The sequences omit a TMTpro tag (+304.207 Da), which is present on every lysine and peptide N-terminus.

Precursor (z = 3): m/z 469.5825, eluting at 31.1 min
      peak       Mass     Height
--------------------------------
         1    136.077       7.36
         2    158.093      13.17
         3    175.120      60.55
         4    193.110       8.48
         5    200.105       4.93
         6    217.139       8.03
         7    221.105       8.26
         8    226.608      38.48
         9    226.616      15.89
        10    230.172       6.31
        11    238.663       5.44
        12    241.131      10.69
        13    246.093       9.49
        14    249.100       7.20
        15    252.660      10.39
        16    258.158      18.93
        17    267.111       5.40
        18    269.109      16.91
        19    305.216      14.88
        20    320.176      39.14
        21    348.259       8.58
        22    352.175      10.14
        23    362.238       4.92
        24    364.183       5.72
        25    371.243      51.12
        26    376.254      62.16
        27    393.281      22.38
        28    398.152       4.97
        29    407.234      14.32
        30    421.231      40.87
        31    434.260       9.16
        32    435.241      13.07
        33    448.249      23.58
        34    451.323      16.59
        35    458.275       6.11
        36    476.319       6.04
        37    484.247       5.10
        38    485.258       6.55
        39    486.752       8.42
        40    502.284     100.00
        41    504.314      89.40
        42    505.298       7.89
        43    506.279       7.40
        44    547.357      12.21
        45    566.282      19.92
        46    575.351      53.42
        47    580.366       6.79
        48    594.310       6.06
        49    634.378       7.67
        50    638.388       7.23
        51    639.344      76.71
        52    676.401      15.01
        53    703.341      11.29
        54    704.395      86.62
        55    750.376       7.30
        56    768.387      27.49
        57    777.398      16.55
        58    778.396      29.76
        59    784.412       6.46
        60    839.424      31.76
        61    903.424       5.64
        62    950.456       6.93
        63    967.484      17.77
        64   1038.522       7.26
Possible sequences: {"AQAEHMLM[Oxidation]R": "98%"}
Modified residues: oxidation on M8; Precursor mass error: +8.9 ppm; Bond coverage: 7 of 8; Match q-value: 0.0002; Protein: 1-phosphatidylinositol 4,5-bisphosphate phosphodiesterase gamma-1 (Plcg1, Q62077); Residues: 676-684; Species: Mus musculus; Precursor neutral mass: 1405.726 Da; Order not shown by the fragments: L7-M8
Assigned peaks: 175.12 y1 | 435.24 y3 | 566.28 y4 | 703.34 y5 | 352.18 y5(2+) | 903.42 y7 | 376.25 b1 | 504.31 b2 | 575.35 b3 | 704.40 b4 | 421.23 b5(2+) | 486.75 b6(2+) | 158.09 y1-17 | 258.16 y2-64 | 371.24 y3-64 | 502.28 y4-64 | 639.34 y5-64 | 320.18 y5-64(2+) | 768.39 y6-64 | 839.42 y7-64 | 967.48 y8-64 | 348.26 a1 | 476.32 a2 | 547.36 a3 | 676.40 a4 | 448.25 prec-64(3+) | 398.15 int. EHM | 305.22 cleaved tag

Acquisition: Species of origin: Mus musculus. The study examines how protein solubility changes in mouse neocortex during aging, profiling the insoluble proteome (insolubilome) as a readout of proteostasis. Neocortex tissue fractions from mice of different ages were labelled with 18-plex TMT, pooled and fractionated, so every run contains all conditions. Neocortex tissue fractions run on short gels, in-gel trypsin digestion, TMT 18-plex labelling, pooling, basic pH reverse phase fractionation, nano C18 LC-MS/MS (90 min gradient) in data-dependent HCD mode on an Orbitrap. Protein cleavage by trypsin. The fragmentation method was HCD, and the measurements were made on Orbitrap Exploris 480.